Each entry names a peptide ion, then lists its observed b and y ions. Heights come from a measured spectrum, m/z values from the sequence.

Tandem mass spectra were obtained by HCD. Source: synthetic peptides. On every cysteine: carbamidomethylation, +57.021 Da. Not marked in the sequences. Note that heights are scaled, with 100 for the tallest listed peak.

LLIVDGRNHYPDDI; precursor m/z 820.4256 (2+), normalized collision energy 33
[132.102,3] y1;
[227.175,78] b2;
[247.129,7] y2;
[340.259,17] b3;
[362.156,8] y3;
[459.209,100] y4;
[509.793,23] b9²⁺;
[543.752,7] y9²⁺;
[591.325,9] b10²⁺;
[622.272,21] y5;
[650.799,9] y11²⁺;
[697.365,9] b12²⁺;
[707.341,14] y12²⁺;
[754.878,22] b13²⁺;
[763.884,15] y13²⁺;
[881.520,15] b8;
[1018.579,42] b9;
[1086.496,21] y9;
[1181.643,69] b10;
[1201.523,25] y10;
[1300.592,25] y11;
[1413.676,15] y12

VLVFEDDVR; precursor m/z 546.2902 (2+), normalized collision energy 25
[175.119,2] y1;
[213.160,100] b2;
[274.187,17] y2;
[312.228,21] b3;
[317.146,1] y5²⁺;
[389.214,2] y3;
[390.680,4] y6²⁺;
[440.214,19] y7²⁺;
[459.297,2] b4;
[496.756,4] y8²⁺;
[504.241,8] y4;
[588.339,1] b5;
[633.284,23] y5;
[703.366,1] b6;
[780.352,67] y6;
[818.393,1] b7;
[879.421,72] y7;
[917.461,1] b8;
[992.505,5] y8

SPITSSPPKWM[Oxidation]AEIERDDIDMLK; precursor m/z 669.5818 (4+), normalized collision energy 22
[147.113,1] y1;
[185.092,3] b2;
[298.176,2] b3;
[399.224,1] b4;
[541.287,1] b10²⁺;
[594.280,1] y14³⁺;
[670.341,100] b7;
[701.680,4] y17³⁺;
[730.690,3] y18³⁺;
[759.701,6] y19³⁺;
[793.384,15] y20³⁺;
[797.876,2] y13²⁺;
[831.078,9] y21³⁺;
[890.916,2] y14²⁺

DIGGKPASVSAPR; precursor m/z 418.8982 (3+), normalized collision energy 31
[175.119,12] y1;
[229.118,10] b2;
[272.172,10] y2;
[343.209,8] y3;
[392.719,14] y8²⁺;
[430.241,34] y4;
[456.767,4] y9²⁺;
[513.788,44] y11²⁺;
[529.309,7] y5;
[616.341,12] y6;
[687.378,11] y7;
[726.378,4] b8;
[784.431,100] y8

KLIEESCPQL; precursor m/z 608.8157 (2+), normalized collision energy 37
[132.102,42] y1;
[242.186,9] b2;
[260.160,21] y2;
[355.270,35] b3;
[357.213,78] y3;
[484.313,28] b4;
[613.356,43] b5;
[700.388,37] b6;
[860.418,100] b7

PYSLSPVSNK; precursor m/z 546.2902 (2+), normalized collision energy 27
[147.113,14] y1;
[261.123,51] b2;
[261.156,4] y2;
[348.155,19] b3;
[348.188,7] y3;
[461.239,7] b4;
[497.764,4] y9²⁺;
[544.309,29] y5;
[548.271,11] b5;
[631.341,39] y6;
[744.425,20] y7;
[831.457,100] y8;
[994.520,30] y9